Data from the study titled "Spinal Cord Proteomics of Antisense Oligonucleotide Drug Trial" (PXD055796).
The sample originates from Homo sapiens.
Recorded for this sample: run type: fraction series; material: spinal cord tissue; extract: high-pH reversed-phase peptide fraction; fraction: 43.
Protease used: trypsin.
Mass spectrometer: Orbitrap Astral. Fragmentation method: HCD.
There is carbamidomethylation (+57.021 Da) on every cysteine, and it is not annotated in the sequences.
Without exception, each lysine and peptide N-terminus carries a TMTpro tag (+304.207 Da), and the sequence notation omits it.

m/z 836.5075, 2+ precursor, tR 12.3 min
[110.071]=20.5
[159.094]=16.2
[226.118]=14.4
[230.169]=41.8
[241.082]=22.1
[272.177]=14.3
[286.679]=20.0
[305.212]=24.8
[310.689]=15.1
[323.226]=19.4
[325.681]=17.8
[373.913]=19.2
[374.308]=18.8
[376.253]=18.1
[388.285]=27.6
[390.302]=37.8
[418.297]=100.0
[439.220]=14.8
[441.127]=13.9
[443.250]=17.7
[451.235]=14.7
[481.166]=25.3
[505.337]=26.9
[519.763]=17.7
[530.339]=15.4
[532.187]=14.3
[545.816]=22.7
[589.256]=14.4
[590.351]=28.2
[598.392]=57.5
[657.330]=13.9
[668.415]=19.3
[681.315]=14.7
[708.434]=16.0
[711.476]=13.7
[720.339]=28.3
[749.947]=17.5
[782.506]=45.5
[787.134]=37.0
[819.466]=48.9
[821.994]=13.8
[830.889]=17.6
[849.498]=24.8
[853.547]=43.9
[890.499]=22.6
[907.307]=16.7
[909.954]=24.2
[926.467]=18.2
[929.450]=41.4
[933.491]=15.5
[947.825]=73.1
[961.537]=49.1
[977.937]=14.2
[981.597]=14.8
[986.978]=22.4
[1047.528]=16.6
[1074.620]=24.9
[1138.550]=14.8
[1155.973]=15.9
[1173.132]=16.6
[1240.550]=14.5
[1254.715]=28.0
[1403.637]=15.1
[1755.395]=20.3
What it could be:
1. ISWQAAIFK, 99%
Elemental formula: C68[13C]14H128N14[15N]4O18
Explained intensity: 35%
Precursor neutral mass: 1671.000 Da
Residues the ladder does not order: F8-K9
Peak annotations:
  159.09 imm. W
  305.21 whole tag
  390.30 a1
  418.30 b1
  505.34 b2
  598.39 y2
  711.48 y3
  782.51 y4
  819.47 b4
  853.55 y5
  890.50 b5
  961.54 b6
  981.60 y6
  1074.62 b7
  1254.72 y8